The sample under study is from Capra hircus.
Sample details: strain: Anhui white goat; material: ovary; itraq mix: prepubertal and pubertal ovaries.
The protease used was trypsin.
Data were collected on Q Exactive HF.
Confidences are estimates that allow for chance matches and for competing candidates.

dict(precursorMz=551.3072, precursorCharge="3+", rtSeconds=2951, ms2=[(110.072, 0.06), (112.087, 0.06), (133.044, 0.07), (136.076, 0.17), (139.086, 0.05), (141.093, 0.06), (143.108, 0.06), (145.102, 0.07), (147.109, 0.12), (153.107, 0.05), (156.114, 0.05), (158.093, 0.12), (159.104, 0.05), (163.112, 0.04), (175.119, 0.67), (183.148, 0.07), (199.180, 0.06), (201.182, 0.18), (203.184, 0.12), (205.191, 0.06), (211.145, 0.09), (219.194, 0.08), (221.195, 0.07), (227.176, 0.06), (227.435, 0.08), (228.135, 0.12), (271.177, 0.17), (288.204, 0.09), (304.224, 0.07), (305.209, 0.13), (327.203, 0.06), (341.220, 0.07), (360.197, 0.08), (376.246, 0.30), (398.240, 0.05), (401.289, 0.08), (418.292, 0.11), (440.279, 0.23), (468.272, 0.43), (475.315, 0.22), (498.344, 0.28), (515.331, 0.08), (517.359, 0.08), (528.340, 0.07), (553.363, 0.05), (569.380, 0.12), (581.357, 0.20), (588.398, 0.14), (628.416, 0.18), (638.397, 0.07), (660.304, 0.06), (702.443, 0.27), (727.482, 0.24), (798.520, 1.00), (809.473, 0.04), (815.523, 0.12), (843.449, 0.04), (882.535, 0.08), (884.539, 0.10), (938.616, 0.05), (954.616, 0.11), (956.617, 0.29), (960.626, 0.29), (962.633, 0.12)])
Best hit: (+304.21)-YLLDNC(+57.02)APLLR
Conf.: near certain, 99%
Chemical formula: C67[13C]7H122N19[15N]O20S | Precursor mass error: -4.4 ppm | Share of listed intensity explained: 32% | Precursor neutral mass: 1650.900 Da | Order taken from the database: L3-D4, N5-C6
Labelled peaks: 175.12 (y1); 288.20 (y2); 401.29 (y3); 498.34 (y4); 569.38 (y5); 843.45 (y7); 468.27 (b1); 581.36 (b2); 809.47 (b4); 158.09 (y1-NH3); 271.18 (y2-NH3); 440.28 (a1); 553.36 (a2); 112.09 (Imm-R-NH3); 133.04 (Imm-C(cam)); 136.08 (Imm-Y)